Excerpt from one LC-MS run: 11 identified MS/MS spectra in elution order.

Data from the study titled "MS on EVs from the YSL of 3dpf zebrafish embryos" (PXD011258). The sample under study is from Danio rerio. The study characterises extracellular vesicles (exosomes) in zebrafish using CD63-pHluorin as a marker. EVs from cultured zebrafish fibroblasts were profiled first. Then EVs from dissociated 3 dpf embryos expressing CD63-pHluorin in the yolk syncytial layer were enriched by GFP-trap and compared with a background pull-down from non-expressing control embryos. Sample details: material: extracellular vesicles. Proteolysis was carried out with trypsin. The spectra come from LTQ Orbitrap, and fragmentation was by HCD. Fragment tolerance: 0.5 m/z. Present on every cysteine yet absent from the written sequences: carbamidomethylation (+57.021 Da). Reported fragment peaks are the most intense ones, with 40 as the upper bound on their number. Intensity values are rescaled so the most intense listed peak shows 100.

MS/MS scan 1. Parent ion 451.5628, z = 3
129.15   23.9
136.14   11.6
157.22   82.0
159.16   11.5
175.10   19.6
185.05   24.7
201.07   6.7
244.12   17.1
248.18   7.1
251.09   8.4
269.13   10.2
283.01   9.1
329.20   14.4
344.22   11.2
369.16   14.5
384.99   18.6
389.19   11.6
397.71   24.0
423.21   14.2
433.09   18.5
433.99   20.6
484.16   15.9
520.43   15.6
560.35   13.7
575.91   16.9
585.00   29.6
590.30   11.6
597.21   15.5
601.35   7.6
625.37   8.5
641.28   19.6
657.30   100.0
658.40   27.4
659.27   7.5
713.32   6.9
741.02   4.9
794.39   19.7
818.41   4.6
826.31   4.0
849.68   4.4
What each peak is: 157.22 = a2 or y1-H2O | 175.10 = y1 | 185.05 = b2 | 329.20 = y6 2+ | 520.43 = y9 2+ | 560.35 = y5 | 575.91 = y10-H2O 2+ | 585.00 = y10 2+ | 641.28 = y11 2+ | 657.30 = y6 | 658.40 = y6 M+1 | 794.39 = y7
Putative peptide: ALENMHPSAVQR
Assignment confidence: 99%

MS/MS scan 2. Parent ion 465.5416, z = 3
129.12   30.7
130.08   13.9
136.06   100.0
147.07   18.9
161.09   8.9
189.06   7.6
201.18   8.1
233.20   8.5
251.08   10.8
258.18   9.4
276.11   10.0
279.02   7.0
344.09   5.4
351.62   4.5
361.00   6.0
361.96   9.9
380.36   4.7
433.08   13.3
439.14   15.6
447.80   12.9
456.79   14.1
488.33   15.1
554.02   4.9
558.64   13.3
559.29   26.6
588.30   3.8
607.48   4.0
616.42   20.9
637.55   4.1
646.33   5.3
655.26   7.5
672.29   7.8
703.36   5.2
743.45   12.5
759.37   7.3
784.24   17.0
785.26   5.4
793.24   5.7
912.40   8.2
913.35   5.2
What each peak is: 129.12 = y1-H2O | 136.06 = immonium Y | 147.07 = y1 | 251.08 = a2 | 258.18 = y2-H2O | 276.11 = y2 | 279.02 = b2 | 439.14 = y3 | 447.80 = y7-H2O 2+ | 456.79 = y7 2+ | 558.64 = y9 2+ | 616.42 = y10 2+ | 655.26 = y5 | 784.24 = y6 | 785.26 = y6 M+1 | 912.40 = y7 | 913.35 = y7 M+1
Putative peptide: YDGFKETDYEK
Assignment confidence: 99%

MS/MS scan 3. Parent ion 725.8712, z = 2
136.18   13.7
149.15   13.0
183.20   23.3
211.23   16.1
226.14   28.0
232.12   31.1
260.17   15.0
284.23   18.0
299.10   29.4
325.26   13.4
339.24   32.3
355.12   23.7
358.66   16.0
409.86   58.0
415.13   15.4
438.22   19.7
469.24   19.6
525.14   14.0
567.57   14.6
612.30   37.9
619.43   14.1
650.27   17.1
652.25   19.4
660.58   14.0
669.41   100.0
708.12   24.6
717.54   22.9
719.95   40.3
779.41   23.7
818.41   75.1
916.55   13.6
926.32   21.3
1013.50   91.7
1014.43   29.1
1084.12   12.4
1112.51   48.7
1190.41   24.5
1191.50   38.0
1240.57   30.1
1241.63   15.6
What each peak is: 136.18 = immonium Y | 183.20 = a2 | 211.23 = b2 | 284.23 = y2 | 339.24 = b3 | 438.22 = b4 | 669.41 = y12 2+ | 779.41 = y7 | 926.32 = y8 | 1013.50 = y9 | 1014.43 = y9 M+1 | 1112.51 = y10 | 1240.57 = y11 | 1241.63 = y11 M+1
Putative peptide: LPQVSFTSSGYHK
Assignment confidence: 99%

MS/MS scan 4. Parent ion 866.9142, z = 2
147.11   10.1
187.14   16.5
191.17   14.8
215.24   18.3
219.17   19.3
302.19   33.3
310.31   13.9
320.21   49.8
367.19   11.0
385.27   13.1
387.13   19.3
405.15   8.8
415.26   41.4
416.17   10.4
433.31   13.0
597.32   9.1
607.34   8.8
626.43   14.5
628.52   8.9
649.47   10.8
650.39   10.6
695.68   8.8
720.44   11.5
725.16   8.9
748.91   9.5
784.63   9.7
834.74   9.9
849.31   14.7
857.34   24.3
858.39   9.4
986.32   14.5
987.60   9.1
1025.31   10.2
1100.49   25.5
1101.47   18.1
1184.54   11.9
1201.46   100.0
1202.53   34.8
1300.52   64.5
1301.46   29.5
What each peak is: 147.11 = y1 | 191.17 = a2 | 219.17 = b2 | 302.19 = b3-H2O | 310.31 = y2 | 320.21 = b3 | 405.15 = a4 | 415.26 = b4-H2O | 416.17 = b4-H2O M+1 | 433.31 = b4 | 626.43 = y5 | 857.34 = y7 | 858.39 = y7 M+1 | 986.32 = y8 | 1100.49 = y9 | 1101.47 = y9 M+1 | 1184.54 = y10-NH3 | 1201.46 = y10 | 1202.53 = y10 M+1 | 1300.52 = y11 | 1301.46 = y11 M+1
Putative peptide: AFTIVTNECANTTYK
Assignment confidence: 99%

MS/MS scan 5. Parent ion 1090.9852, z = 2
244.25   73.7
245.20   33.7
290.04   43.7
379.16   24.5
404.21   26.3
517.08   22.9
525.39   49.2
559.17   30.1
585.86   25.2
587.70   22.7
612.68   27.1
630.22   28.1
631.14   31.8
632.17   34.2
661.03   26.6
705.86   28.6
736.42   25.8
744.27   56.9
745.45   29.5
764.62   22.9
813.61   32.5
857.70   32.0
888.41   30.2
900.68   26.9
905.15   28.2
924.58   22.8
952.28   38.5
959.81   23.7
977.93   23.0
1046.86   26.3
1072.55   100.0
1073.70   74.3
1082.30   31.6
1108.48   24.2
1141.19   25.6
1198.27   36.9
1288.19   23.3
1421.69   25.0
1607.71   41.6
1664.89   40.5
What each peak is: 244.25 = y2 | 290.04 = b2 | 404.21 = b3 | 517.08 = b4 | 525.39 = y5 | 631.14 = b6 | 1082.30 = parent-H2O 2+ | 1108.48 = b10-NH3 | 1421.69 = y13 | 1607.71 = y15 | 1664.89 = y16
Putative peptide: CENLGGESDYSEISDPAIPK
Assignment confidence: 90%

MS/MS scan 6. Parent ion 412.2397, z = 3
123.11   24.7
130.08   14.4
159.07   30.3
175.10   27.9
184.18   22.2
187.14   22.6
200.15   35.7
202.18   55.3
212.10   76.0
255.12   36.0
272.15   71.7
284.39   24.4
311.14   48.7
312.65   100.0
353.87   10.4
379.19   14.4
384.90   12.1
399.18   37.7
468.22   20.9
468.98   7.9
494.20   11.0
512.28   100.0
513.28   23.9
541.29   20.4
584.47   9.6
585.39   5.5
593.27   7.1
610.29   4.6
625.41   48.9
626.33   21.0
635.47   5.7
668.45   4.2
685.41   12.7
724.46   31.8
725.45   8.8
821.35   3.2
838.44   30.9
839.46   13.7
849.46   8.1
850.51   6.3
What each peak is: 159.07 = immonium W | 175.10 = y1 | 200.15 = y3 2+ | 272.15 = a2 | 379.19 = b3-H2O | 399.18 = y3 | 468.22 = y8 2+ | 494.20 = b4-NH3 or y4-H2O | 512.28 = y4 | 513.28 = y4 M+1 | 593.27 = b5-NH3 | 610.29 = b5 | 625.41 = y5 | 626.33 = y5 M+1 | 724.46 = y6 | 725.45 = y6 M+1 | 838.44 = y7 | 839.46 = y7 M+1
Putative peptide: WIPNVIISHR
Assignment confidence: 99%

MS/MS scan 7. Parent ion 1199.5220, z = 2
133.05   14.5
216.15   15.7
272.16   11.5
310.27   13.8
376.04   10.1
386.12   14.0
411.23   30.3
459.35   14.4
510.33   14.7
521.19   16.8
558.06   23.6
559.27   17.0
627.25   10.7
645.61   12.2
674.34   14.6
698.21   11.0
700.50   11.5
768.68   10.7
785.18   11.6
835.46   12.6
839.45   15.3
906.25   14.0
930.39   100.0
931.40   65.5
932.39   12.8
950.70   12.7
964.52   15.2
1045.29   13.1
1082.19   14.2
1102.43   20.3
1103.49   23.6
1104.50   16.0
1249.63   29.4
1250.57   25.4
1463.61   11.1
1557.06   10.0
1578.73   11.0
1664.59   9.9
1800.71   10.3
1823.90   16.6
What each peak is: 216.15 = b2 | 310.27 = y2 | 376.04 = b3 | 411.23 = y3 | 459.35 = b4-H2O | 510.33 = y4 | 558.06 = b5-H2O | 930.39 = y7 | 931.40 = y7 M+1 | 1045.29 = y8 | 1102.43 = y9 | 1249.63 = y10 | 1250.57 = y10 M+1 | 1463.61 = y12 | 1664.59 = y14
Putative peptide: NTCTVSASNDVFGDPCYVTYK
Assignment confidence: 99%

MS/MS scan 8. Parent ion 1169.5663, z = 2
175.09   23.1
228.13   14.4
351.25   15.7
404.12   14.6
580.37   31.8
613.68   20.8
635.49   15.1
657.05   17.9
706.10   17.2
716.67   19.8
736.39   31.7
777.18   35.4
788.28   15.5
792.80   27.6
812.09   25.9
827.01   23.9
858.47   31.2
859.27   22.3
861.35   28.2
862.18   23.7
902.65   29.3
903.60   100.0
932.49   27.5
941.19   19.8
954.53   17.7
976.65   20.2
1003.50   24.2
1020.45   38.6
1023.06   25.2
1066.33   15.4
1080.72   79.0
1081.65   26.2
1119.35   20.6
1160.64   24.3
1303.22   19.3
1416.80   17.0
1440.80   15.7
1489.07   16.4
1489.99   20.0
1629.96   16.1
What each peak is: 175.09 = y1 | 404.12 = b3 | 580.37 = y4 | 736.39 = y6 | 903.60 = y17 2+ | 932.49 = y8-NH3 | 1003.50 = b9-NH3 or y9-NH3 | 1020.45 = y9 or b9 | 1023.06 = y19-H2O 2+ | 1119.35 = y10 | 1160.64 = parent-H2O 2+
Putative peptide: FQQQLGM[Oxidation]GNAQVANVGVFEER
Assignment confidence: 90%

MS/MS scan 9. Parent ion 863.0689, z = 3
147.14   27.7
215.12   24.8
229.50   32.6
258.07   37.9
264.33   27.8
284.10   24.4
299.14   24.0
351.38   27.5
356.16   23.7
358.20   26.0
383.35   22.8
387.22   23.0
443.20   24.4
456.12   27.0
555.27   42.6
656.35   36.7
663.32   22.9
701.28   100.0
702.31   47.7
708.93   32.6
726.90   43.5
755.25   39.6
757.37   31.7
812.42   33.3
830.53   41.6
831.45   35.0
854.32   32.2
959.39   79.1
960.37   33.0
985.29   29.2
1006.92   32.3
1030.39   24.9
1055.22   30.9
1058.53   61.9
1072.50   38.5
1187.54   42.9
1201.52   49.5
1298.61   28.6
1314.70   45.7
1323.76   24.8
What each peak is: 147.14 = y1 | 215.12 = a2 | 351.38 = y6 2+ | 356.16 = y3-H2O | 387.22 = b7 2+ | 701.28 = y6 | 755.25 = b7-H2O | 812.42 = y7-H2O | 830.53 = y7 | 959.39 = y8 | 960.37 = y8 M+1 | 1030.39 = b9 | 1058.53 = y9 | 1072.50 = y18 2+ | 1187.54 = y10 | 1298.61 = y11-NH3
Putative peptide: EINSEEAEQLEQEVEEPTEQVK
Assignment confidence: 90%

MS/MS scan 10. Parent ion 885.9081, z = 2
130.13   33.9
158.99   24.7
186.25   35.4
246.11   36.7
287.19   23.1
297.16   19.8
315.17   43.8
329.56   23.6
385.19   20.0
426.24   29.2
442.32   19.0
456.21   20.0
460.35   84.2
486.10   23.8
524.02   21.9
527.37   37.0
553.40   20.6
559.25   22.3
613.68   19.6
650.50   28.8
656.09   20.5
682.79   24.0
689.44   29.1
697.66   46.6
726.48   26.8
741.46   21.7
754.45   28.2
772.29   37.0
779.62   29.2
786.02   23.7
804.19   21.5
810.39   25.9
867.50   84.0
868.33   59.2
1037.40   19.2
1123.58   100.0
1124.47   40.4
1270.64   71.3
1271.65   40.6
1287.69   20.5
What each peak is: 287.19 = a3 | 297.16 = b3-H2O | 315.17 = b3 | 442.32 = y4-H2O | 460.35 = y4 | 553.40 = y10-H2O 2+ | 559.25 = y5 | 1123.58 = y10 | 1124.47 = y10 M+1 | 1270.64 = y11 | 1271.65 = y11 M+1
Putative peptide: EGQWFSNFSEVPTSR
Assignment confidence: 90%

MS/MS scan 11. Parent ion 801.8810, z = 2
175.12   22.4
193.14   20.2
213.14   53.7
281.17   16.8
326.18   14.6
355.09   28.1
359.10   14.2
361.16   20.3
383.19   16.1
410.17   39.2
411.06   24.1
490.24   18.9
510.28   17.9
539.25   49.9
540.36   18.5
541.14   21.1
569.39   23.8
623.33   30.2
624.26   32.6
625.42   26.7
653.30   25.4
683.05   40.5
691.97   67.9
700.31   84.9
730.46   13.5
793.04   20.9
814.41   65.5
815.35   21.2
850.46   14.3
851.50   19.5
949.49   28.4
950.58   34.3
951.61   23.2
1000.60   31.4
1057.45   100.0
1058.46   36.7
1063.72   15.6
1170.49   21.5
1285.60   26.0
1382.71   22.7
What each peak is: 175.12 = y1 | 193.14 = a2 | 361.16 = y3 | 490.24 = y4 | 691.97 = y12 2+ | 700.31 = y6 | 793.04 = parent-H2O 2+ | 814.41 = y7 | 815.35 = y7 M+1 | 1000.60 = y8 | 1057.45 = y9 | 1058.46 = y9 M+1 | 1170.49 = y10 | 1285.60 = y11 | 1382.71 = y12
Putative peptide: GYPDIGWNPIEGER
Assignment confidence: 99%